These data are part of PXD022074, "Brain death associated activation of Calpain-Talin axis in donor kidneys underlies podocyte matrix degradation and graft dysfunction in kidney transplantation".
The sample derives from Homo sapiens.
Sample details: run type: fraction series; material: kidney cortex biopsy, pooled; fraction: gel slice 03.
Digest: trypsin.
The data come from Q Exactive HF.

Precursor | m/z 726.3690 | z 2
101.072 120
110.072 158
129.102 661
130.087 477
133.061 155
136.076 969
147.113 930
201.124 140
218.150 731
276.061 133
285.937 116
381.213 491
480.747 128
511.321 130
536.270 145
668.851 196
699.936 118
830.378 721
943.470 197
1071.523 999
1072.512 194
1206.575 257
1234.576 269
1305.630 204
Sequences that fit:
- DC[+57.0215]LGRLDLQYAK: 0.99
Chemical formula: C62H102N18O20S
Mass error: -0.3 ppm
Backbone bonds with an ion: 7 of 11
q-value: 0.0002
From protein: Plectin (PLEC, Q15149)
Precursor neutral mass: 1450.723 Da
Marked peaks: 1071.523 [b9], 136.076 [imm Y], 147.113 [y1], 218.150 [y2], 830.378 [b7], 129.102 [y1-H2O], 381.213 [y3], 130.087 [y1-NH3], 1234.576 [b10], 1305.630 [b11], 943.470 [b8], 668.851 [y11(2+)], 536.270 [b9(2+)], 201.124 [y2-NH3], 276.061 [b2], 101.072 [imm Q]